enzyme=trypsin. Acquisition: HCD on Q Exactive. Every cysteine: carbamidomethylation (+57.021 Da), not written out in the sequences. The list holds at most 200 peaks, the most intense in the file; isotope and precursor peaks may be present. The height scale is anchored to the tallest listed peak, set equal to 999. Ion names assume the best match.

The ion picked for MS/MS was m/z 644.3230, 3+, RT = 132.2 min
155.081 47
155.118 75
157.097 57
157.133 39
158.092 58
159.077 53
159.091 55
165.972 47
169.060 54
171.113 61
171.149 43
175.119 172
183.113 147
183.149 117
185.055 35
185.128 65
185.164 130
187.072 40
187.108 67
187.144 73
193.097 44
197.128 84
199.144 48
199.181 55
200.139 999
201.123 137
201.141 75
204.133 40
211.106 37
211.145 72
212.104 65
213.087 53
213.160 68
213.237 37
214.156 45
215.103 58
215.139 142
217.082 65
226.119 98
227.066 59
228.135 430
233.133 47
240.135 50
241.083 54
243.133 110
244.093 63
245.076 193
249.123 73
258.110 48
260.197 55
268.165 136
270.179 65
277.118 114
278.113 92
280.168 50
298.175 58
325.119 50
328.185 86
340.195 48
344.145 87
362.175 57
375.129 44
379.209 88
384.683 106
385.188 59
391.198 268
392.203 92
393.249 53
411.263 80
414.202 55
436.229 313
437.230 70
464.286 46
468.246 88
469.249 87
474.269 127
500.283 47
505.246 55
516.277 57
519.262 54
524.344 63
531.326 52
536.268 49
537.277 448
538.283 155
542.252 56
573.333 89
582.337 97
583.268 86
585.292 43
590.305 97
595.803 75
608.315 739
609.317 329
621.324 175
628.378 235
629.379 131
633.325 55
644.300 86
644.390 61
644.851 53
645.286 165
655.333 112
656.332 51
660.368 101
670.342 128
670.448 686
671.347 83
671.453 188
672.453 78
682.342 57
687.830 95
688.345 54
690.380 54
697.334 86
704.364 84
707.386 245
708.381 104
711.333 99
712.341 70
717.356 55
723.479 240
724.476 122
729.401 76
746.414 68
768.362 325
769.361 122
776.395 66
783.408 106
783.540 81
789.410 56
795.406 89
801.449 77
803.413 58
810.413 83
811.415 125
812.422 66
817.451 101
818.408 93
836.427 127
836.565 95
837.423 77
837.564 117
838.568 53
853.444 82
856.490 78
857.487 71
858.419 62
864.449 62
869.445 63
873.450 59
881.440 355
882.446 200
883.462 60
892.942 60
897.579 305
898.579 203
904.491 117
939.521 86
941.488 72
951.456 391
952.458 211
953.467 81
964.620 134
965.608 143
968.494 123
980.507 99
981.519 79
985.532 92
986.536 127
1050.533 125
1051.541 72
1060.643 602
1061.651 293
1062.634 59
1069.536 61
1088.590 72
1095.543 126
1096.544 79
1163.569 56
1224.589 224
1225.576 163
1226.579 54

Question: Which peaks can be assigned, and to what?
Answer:
y1 175.119
y3 379.209
y4 436.229
y5 537.277
y6 608.315
y7 707.386
y8 836.427
y9 951.456
y10 1050.533
b5 621.324
b6 768.362
b6++ 384.683
b7 881.440
b8 980.507
b9 1095.543
b10 1224.589
y1-NH3 158.092
y5-H2O 519.262
y6-H2O 590.305
y8-H2O 818.408
y16-H2O++ 892.942
b6-CH4SO 704.364
b7-CH4SO 817.451
a7 853.444
internal IVD 328.185
internal VDE 344.145
internal TLM[Oxidation] 362.175
b6++ isotope 385.188
y4 isotope 437.230
y5 isotope 538.283
y6 isotope 609.317
b6 isotope 769.361
b7 isotope 882.446
y9 isotope 952.458
y9 2nd isotope 953.467
b8 isotope 981.519
y10 isotope 1051.541
b9 isotope 1096.544

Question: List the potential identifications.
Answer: KYDTLM[Oxidation]IVDEVATGFGR
How sure: very strong, 99%
Other contenders: none
Probably mixed in: NLYNIPLSILK, charge 2, m/z 644.39; its peaks: b2 228.135, y2 260.197, b3 391.198, y6 670.448, y8 897.579, y9 1060.643